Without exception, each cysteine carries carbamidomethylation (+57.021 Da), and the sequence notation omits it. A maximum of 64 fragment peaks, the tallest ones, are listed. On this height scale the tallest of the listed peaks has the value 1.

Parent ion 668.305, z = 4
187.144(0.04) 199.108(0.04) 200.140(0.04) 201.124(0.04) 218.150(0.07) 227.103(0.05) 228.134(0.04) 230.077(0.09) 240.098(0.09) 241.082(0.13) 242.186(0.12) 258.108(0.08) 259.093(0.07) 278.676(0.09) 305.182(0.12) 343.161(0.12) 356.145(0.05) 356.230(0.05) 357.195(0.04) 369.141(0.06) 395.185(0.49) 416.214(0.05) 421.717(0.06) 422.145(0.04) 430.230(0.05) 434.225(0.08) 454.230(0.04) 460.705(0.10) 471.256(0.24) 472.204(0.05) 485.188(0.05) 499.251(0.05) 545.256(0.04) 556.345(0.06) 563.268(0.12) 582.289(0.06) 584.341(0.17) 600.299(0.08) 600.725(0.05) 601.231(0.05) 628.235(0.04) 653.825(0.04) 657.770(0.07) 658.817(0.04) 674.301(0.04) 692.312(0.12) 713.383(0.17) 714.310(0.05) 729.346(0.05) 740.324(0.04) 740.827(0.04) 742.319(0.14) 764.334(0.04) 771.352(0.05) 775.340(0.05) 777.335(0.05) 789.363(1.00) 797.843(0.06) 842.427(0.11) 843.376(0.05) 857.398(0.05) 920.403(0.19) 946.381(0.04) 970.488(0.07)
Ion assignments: y2 218.150, y3 305.182, y4 434.225, y5 563.268, y6 692.312, y7 789.363, y7^2 395.185, y8 920.403, y8^2 460.705, b2 242.186, b3 356.230, b4 471.256, b5 584.341, b6 713.383, b6^2 357.195, b7 842.427, b7^2 421.717, b8 970.488, b12^2 740.324, y2-18 200.140, y2-17 201.124, y4-18 416.214, y5-18 545.256, y6-18 674.301, y7-18 771.352, b4-17 454.230, a5 556.345, internal PE-28 199.108, internal PE 227.103, internal ND 230.077, internal EQ-18 240.098, internal EE-18 241.082, internal EQ 258.108, internal EE 259.093, internal NDI 343.161, internal PEE 356.145, internal NDIE 472.204, internal PEEE 485.188, b12^2+i 740.827
Likeliest peptide: LKNDIEEQETLLGTIMPEEESAK + an iron(III) ion in place of three protons (+52.911 Da) (site open)
P(correct): 90%

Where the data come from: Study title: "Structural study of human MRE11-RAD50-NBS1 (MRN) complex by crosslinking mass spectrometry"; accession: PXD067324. This one is from Homo sapiens. Crosslinking mass spectrometry of purified recombinant human MRE11-RAD50-NBS1 (MRN) complex bound to DNA in the presence of ATM, to support cryo-EM structural models of DNA end sensing. One crosslinked gel sample was injected twice with two stepped collision energy settings. Experimental condition: material: purified recombinant MRN complex with ATM and DNA; strain: Expi293F (expression host); treatment: BS3 crosslinking with 80 bp dsDNA, ATP and ATM; extract: in-gel trypsin digest. The digesting enzyme was trypsin. Recorded on Orbitrap Exploris 480. Charge deconvolution was applied to those fragments whose charge was readable.